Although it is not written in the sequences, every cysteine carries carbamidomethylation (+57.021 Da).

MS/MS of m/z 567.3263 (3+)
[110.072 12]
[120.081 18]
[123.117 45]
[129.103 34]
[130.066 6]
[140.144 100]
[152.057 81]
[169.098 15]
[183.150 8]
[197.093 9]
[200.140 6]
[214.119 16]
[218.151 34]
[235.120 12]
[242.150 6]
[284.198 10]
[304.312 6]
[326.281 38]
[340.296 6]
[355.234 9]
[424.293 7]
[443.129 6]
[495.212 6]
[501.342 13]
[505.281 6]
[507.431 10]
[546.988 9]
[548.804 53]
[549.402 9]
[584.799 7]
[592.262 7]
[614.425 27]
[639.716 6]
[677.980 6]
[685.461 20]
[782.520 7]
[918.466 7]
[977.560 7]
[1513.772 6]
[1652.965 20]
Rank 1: VNLPHGWNPALGLIAK - high
PTMs: none | Calculated monoisotopic mass: 1698.9570 Da | Precursor error: +0.1 ppm | Explained intensity: 31% | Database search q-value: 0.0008 | From protein: Uncharacterized protein (A0A913XLF7) | Residues: 69-84 | Residues whose order the peaks leave open: V1-N2, L3-N8, G12-I14, A15-K16
Ion assignments:
110.072 immonium H
129.103 y1-H2O
197.093 b2-NH3
200.140 y2-H2O
214.119 b2
218.151 y2
242.150 int(ALG)
284.198 int(LGL)
355.234 int(ALGL)
495.212 int(HGWN)
501.342 y5
592.262 int(PHGWN)
614.425 y6
685.461 y7
782.520 y8
918.466 b8

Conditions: Species: Exaiptasia diaphana. Recorded for this sample: material: whole anemones; extract: TiO2 phosphopeptide enrichment after high pH fractionation. Digestion: trypsin. Where isotope peaks gave a fragment's charge, it was converted to its singly charged m/z.